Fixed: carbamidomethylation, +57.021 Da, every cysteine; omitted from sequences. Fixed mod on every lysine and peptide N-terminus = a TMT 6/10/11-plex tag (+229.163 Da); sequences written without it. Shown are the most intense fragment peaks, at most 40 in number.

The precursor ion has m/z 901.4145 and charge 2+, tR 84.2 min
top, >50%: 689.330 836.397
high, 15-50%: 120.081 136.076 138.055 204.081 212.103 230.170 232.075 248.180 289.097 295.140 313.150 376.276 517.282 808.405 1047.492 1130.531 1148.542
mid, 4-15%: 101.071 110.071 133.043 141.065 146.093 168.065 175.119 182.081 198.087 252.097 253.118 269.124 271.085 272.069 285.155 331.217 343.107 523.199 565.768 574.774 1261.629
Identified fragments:
ion	m/z
y1+	182.081
y2+	253.118
b1+	331.217
b3+	517.282
b5+	689.330
b6+	836.397
b8+	1047.492
b9+	1148.542
b10+	1261.629
y4-H2O+	523.199
b9-H2O+	1130.531
a6+	808.405
int CA-CO	204.081
int PN	212.103
int CA	232.075
int QC	289.097
int PNT-H2O	295.140
int PNT	313.150
immonium Q	101.071
immonium F	120.081
immonium C(cam)	133.043
immonium Y	136.076
tag ion	230.170
ID: TADGDFPNTIQCAY
Estimated probability: 99%
Competing matches: -
Calculated monoisotopic mass: 1800.8192 Da
Mass error: -2.6 ppm
Share of listed intensity explained: 73%
Cleavages seen: 9 of 13
Measured neutral mass: 1800.814 Da
Cleavage: one end was not made by the enzyme

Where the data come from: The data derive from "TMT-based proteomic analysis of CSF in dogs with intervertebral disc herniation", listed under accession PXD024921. The sample under study is from Canis lupus familiaris. Sample details: material: cerebrospinal fluid; multiplexed groups: intervertebral disc herniation and healthy control, with pooled internal standard. The digesting enzyme was trypsin. Measurements were performed with Q Exactive Plus as the instrument.